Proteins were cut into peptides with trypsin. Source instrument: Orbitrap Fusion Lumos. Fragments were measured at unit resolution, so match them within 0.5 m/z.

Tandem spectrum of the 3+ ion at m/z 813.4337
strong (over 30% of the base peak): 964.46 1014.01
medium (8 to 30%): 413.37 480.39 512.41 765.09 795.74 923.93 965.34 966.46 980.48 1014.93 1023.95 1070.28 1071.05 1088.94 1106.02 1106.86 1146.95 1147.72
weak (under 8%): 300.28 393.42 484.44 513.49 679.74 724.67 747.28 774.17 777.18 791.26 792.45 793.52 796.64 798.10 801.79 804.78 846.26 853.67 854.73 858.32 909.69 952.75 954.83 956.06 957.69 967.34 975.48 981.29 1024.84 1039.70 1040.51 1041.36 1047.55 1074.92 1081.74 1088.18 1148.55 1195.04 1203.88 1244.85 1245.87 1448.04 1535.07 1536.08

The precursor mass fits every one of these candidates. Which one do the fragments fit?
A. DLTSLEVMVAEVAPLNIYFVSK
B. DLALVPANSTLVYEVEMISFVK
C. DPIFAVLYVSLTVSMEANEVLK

The answer is B, DLALVPANSTLVYEVEMISFVK. Matching b and y ions: 3 for A, 15 for B and 1 for C.

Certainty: near certain
Peaks accounted for:
  300.28 b3
  393.42 y3
  413.37 b4
  480.39 y4
  484.44 a5
  512.41 b5
  513.49 b5 iso1
  679.74 b13 2+
  724.67 y6
  853.67 y7
  854.73 y7 iso1
  858.32 b16 2+
  923.93 b17 2+
  952.75 y8
  964.46 y17 2+
  980.48 b18 2+
  1014.01 y18 2+
  1023.95 b19 2+
  1070.28 y19 2+
  1081.74 y9
  1088.18 b20-H2O 2+
  1106.02 y20 2+
  1146.95 b21 2+
  1244.85 y10
  1245.87 y10 iso1